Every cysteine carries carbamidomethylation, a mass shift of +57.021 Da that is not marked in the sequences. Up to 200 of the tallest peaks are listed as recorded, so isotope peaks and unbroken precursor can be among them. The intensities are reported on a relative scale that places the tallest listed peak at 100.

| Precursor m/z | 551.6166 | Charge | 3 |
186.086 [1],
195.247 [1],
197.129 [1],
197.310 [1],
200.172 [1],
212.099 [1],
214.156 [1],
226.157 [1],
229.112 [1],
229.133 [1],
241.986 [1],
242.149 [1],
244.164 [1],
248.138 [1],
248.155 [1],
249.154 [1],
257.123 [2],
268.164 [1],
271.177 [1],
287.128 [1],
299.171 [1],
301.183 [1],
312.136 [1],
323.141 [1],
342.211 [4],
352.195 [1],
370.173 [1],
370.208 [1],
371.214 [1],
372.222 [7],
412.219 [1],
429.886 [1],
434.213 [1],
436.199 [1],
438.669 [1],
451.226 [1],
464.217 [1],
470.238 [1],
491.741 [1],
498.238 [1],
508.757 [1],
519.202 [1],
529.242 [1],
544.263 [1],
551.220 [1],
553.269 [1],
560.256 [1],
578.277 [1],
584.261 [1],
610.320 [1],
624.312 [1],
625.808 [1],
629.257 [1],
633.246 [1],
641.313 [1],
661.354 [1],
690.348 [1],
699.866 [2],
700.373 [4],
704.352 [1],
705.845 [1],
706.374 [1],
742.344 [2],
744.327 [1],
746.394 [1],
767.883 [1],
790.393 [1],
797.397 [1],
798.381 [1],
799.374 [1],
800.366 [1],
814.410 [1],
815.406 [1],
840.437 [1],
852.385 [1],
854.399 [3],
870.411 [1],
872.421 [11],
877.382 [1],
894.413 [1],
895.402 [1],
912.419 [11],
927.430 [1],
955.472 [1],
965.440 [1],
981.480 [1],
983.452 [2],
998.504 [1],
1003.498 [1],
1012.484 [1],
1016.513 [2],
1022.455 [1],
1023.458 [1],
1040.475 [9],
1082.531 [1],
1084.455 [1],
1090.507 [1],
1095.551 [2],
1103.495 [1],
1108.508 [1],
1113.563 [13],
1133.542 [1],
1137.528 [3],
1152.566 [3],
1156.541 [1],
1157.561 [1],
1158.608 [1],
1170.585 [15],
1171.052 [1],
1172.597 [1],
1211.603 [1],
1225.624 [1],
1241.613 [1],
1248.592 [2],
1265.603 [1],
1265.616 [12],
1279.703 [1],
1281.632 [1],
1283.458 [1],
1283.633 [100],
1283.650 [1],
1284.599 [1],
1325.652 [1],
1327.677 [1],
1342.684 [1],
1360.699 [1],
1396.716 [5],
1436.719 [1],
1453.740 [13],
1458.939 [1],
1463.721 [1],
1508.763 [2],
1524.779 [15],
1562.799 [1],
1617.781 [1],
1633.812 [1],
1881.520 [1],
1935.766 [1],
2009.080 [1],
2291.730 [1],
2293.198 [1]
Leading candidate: LAQKYHPDKNPEGR 25%; alternatively QALGLGHCPVFTQPK 20%
The evidence is split between these peptides.
Fragment annotation (top candidate):
700.373	y6
815.406	y7 +D
797.397	y7-H2O
798.381	y7-NH3

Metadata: The sample originates from Mus musculus. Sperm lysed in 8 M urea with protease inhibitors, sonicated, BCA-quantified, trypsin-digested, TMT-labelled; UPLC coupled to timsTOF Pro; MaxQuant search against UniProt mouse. Sample details: material: sperm from caudal epididymis; time: 8 weeks old; multiplexed genotypes: Tmem232 knockout and wild type. Digestion protease: trypsin. The measurements were made on timsTOF Pro. Fragments with a clear isotope pattern were recalculated as singly charged ions.